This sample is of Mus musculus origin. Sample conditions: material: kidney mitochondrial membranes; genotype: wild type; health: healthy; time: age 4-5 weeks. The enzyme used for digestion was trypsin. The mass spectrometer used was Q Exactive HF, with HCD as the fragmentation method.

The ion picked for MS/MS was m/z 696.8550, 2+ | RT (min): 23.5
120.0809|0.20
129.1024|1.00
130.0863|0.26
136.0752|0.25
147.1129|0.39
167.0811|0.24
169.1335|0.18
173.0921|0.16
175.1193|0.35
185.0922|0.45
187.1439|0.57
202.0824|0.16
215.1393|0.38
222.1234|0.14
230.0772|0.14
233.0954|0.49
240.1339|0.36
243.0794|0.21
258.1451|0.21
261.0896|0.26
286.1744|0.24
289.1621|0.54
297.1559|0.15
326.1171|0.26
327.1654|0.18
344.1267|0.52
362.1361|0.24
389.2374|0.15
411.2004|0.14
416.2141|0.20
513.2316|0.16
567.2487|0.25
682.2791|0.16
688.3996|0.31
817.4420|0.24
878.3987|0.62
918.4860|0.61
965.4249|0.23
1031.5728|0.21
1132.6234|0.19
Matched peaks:
147.1129	y1 +K
389.2374	y3 +LE
688.3996	y6 +GNK
817.4420	y7 +E
918.4860	y8 +T
1031.5728	y9 +L
1132.6234	y10 +T
261.0896	b2 +EM
362.1361	b3 +T
129.1024	y1-H2O
130.0863	y1-NH3
258.1451	y2-H2O
243.0794	b2-H2O
344.1267	b3-H2O
233.0954	a2
Putative IDs:
1. EMTLTEGNKLEK [99%]
Elemental formula: C58H101N15O22S
Calculated monoisotopic mass: 1391.6966 Da
Precursor error: -0.8 ppm
Share of listed intensity explained: 44%
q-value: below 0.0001
From protein: Enoyl-CoA hydratase, mitochondrial (Echs1, Q8BH95)
Position in protein: 249-260
Species: Mus musculus
Observed mass: 1391.695 Da
Termini: one end was not made by the enzyme
Stretches of unproven order: E1-M2, G7-K9, L10-E11